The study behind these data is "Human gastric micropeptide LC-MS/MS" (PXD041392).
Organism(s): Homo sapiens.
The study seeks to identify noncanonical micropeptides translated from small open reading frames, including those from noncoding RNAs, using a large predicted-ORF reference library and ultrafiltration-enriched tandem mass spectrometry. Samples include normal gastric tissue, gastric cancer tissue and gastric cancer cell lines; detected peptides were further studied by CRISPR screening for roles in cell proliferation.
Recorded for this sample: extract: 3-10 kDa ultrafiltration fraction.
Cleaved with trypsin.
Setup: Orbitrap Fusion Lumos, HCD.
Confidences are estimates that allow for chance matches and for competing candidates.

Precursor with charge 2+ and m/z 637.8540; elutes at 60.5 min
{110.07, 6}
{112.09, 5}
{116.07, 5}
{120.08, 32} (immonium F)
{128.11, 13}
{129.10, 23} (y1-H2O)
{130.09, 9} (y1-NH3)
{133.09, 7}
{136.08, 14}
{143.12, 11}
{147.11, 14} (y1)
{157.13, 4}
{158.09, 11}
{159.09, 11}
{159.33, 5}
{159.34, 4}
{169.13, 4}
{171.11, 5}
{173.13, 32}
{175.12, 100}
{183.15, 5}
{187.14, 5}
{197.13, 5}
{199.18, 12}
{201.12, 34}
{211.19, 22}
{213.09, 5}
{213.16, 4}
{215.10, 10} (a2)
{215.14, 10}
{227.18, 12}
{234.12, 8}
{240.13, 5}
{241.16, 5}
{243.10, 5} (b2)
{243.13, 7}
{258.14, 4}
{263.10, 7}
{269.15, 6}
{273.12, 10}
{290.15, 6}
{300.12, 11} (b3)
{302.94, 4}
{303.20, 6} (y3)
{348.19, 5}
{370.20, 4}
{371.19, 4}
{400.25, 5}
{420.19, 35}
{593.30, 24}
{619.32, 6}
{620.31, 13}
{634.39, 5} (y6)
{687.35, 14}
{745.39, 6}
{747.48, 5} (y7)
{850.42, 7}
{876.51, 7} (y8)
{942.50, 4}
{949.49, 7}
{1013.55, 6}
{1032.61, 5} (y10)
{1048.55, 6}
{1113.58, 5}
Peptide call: (+26)-ESGVELFAIGVK (likely)